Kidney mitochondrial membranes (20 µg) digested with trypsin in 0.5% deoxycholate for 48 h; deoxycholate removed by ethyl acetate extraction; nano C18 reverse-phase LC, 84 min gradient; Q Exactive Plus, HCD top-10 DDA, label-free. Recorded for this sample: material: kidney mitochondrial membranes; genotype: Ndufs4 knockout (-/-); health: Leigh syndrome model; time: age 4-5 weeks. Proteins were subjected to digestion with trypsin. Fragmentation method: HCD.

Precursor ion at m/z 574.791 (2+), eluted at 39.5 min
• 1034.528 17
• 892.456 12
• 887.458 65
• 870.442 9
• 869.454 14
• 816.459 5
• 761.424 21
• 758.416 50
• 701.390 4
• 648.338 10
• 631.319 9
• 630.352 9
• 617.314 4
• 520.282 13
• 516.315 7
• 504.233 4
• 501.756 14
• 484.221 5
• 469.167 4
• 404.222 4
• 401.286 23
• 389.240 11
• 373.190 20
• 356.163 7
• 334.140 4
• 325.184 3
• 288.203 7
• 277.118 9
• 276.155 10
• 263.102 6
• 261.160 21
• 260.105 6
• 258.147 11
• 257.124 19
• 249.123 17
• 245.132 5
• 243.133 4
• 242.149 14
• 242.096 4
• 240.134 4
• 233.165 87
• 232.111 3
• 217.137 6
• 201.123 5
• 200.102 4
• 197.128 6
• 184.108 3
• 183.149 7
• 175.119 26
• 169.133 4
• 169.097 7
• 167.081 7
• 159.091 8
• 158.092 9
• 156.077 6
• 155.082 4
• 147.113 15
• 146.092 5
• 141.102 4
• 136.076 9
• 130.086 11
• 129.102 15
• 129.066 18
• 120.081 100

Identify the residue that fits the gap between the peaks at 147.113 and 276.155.
It works out to 129.042, which fits glutamate (E) (residue mass 129.043).

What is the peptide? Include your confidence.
{"GAQMLQMLEK": 0.99}

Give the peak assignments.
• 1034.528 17 n/a
• 892.456 12 y7+
• 887.458 65 n/a
• 870.442 9 n/a
• 869.454 14 n/a
• 816.459 5 n/a
• 761.424 21 y6+
• 758.416 50 n/a
• 701.390 4 n/a
• 648.338 10 y5+
• 631.319 9 n/a
• 630.352 9 n/a
• 617.314 4 n/a
• 520.282 13 y4+
• 516.315 7 n/a
• 504.233 4 internal-MLQM
• 501.756 14 y8-H2O++
• 484.221 5 b5-NH3+
• 469.167 4 n/a
• 404.222 4 n/a
• 401.286 23 n/a
• 389.240 11 y3+
• 373.190 20 internal-QML
• 356.163 7 n/a
• 334.140 4 n/a
• 325.184 3 n/a
• 288.203 7 n/a
• 277.118 9 n/a
• 276.155 10 y2+
• 263.102 6 n/a
• 261.160 21 n/a
• 260.105 6 n/a
• 258.147 11 y2-H2O+
• 257.124 19 b3+
• 249.123 17 n/a
• 245.132 5 n/a
• 243.133 4 n/a
• 242.149 14 n/a
• 242.096 4 n/a
• 240.134 4 n/a
• 233.165 87 n/a
• 232.111 3 n/a
• 217.137 6 n/a
• 201.123 5 n/a
• 200.102 4 n/a
• 197.128 6 n/a
• 184.108 3 n/a
• 183.149 7 n/a
• 175.119 26 n/a
• 169.133 4 n/a
• 169.097 7 n/a
• 167.081 7 n/a
• 159.091 8 n/a
• 158.092 9 n/a
• 156.077 6 n/a
• 155.082 4 n/a
• 147.113 15 y1+
• 146.092 5 n/a
• 141.102 4 n/a
• 136.076 9 n/a
• 130.086 11 y1-NH3+
• 129.102 15 y1-H2O+
• 129.066 18 b2+
• 120.081 100 n/a

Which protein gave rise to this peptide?
Glycine N-acyltransferase (Glyat, Q91XE0), residues 7 to 16.

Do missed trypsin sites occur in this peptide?
Missed sites: 0.

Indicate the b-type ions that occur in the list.
b2 and b3.

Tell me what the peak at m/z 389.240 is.
m/z 389.240 is identified as y3+, representing the last 3 residues (LEK), charge 1+.